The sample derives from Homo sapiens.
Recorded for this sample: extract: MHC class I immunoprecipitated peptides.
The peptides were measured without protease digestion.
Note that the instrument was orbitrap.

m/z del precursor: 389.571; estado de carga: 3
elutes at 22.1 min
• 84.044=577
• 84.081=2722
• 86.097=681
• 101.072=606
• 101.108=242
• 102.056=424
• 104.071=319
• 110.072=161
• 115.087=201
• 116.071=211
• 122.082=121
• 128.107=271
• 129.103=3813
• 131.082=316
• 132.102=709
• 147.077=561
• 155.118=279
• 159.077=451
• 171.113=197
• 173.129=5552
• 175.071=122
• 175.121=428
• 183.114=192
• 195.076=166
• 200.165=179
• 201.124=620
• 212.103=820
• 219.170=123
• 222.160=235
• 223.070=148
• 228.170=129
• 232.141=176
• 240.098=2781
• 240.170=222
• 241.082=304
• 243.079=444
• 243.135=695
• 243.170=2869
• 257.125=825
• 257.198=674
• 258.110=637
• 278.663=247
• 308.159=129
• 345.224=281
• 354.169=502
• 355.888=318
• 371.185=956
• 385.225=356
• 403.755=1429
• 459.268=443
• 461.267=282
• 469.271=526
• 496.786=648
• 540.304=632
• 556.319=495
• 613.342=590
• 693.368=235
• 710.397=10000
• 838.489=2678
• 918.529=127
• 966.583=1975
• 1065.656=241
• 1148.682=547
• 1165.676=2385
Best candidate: TVKKPGPNLGR [99%]
Elemental formula: C51H91N17O14 | Explained intensity: 53% | Bond coverage: 10 of 10 | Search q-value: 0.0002 | Protein: DNA-(apurinic or apyrimidinic site) endonuclease 2 (APEX2, Q9UBZ4) | Location: 480-490 | Taxon: Homo sapiens | Precursor neutral mass: 1165.691 Da | Order taken from the database: none
Annotation:
84.081  K-NH3 immonium
86.097  L/I immonium
101.108  K immonium
171.113  int. LG
173.129  a2
175.121  y1
183.114  b2-H2O
201.124  b2
212.103  int. PN
228.170  int. VK
232.141  y2
257.198  int. KK
278.663  y5(2+)
345.224  y3
355.888  y10(3+)
459.268  y4
556.319  y5
613.342  y6
693.368  y7-NH3
710.397  y7
838.489  y8
918.529  b9-NH3
966.583  y9
1065.656  y10